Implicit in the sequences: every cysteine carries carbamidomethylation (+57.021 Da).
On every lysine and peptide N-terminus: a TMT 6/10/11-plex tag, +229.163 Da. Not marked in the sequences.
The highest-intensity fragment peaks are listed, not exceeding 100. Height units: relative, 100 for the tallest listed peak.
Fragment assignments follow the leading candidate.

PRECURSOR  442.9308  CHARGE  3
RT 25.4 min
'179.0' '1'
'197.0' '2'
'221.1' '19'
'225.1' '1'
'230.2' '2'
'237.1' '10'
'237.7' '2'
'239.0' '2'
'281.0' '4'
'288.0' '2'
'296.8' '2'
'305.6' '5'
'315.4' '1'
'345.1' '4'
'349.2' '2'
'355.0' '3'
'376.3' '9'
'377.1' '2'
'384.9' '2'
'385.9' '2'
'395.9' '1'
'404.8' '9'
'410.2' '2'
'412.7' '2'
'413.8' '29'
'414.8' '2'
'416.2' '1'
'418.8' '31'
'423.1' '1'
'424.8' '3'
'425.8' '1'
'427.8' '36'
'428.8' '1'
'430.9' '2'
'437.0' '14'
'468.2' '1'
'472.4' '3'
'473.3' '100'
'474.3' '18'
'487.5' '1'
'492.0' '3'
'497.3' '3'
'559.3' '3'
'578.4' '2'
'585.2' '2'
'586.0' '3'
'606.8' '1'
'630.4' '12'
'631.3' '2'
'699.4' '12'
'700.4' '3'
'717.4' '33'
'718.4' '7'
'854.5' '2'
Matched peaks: [(376.3, "y1 +K"), (473.3, "y2 +P"), (237.1, "y2++"), (305.6, "y3++ +H"), (349.2, "y4++ +S"), (492.0, "y7++ +TIA"), (345.1, "b1 +D"), (559.3, "b3 +TI"), (630.4, "b4 +A"), (717.4, "b5 +S"), (854.5, "b6 +H"), (427.8, "b6++"), (699.4, "b5-H2O"), (418.8, "b6-H2O++"), (437.0, "parent-H2O+++"), (377.1, "y1 iso1"), (474.3, "y2 iso1"), (631.3, "b4 iso1"), (700.4, "b5-H2O iso1"), (718.4, "b5 iso1")]
Putative IDs:
  DTIASHPK [very strong, 99%]
Calculated mass: 1325.7709 Da
Matched intensity: 73%
Bond coverage: 6 of 7
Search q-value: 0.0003
Neutral mass: 1325.771 Da
Residues whose order the peaks leave open: T2-I3

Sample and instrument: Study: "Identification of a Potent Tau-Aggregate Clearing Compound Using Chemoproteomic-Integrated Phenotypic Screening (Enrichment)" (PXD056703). The biological source of the sample is Homo sapiens. Chemoproteomic target identification for a tau-aggregate clearing compound: SH-SY5Y cells were treated with photoaffinity/alkyne probe compounds with or without excess competitor compound, and probe-labelled proteins were enriched and quantified by TMT multiplexing. The study aims to find the protein targets (e.g. ER thioredoxin-domain proteins) that mediate tau aggregate clearance. Sample conditions: strain: SH-SY5Y; material: cell lysate; extract: streptavidin enrichment of probe-labelled proteins. Proteins were proteolysed with trypsin. Peptides were fragmented with CID and the spectra were recorded on Orbitrap Fusion Lumos. Low-resolution MS/MS; allow 0.5 m/z on fragment masses.